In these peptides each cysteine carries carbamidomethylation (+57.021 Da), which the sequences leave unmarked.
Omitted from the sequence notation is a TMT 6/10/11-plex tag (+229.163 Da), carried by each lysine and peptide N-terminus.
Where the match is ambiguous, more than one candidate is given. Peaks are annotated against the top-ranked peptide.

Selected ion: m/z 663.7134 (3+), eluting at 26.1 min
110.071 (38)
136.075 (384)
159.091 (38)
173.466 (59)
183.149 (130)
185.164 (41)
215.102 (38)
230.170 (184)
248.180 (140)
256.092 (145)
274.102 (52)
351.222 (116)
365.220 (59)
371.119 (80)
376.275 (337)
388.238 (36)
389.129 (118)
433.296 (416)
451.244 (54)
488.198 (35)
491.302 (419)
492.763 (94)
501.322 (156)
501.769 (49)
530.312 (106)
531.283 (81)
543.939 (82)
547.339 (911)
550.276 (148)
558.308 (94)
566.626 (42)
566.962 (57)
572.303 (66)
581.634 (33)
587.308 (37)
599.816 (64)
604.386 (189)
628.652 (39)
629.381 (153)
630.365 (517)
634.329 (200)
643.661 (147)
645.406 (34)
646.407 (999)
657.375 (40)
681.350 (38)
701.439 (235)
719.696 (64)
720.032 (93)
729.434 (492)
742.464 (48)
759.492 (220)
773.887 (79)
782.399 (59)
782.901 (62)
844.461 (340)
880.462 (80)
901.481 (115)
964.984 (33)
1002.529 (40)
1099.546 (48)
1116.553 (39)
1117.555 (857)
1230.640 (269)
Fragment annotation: 376.275 -> y1 +K, 433.296 -> y2 +G, 547.339 -> y3 +N, 646.407 -> y4 +V, 759.492 -> y5 +I, 388.238 -> b2 +GT, 501.322 -> b3 +I, 630.365 -> b4 +E, 729.434 -> b5 +V, 844.461 -> b6 +D, 901.481 -> b7 +G, 1002.529 -> b8 +T, 1117.555 -> b9 +D, 1230.640 -> b10 +L, 530.312 -> y3-NH3, 629.381 -> y4-NH3, 742.464 -> y5-NH3, 1099.546 -> b9-H2O, 701.439 -> a5, 215.102 -> internal-VD, 256.092 -> internal-DGT-H2O, 274.102 -> internal-DGT, 389.129 -> internal-DGTD, 230.170 -> tag ion
Likeliest peptide: GTIEVDGTDLIVNGK
Conf.: very strong, 99%
Calculated monoisotopic mass: 1988.1196 Da
Matched intensity: 65%
Cleavages seen: 13 of 14
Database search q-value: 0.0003
Taxon: Chaetomium thermophilum
Precursor neutral mass: 1988.118 Da
Order taken from the database: G1-T2

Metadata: The origin of the sample is Thermochaetoides thermophila. Recorded for this sample: strain: CGMCC 3.17990; material: mycelium; medium: CCM medium; time: 3 days growth; temperature: 30, 50 and 55 °C mixed in one TMT set; fraction: 13. Protein digestion was performed with trypsin. Which instrument and fragmentation? Q Exactive Plus and HCD.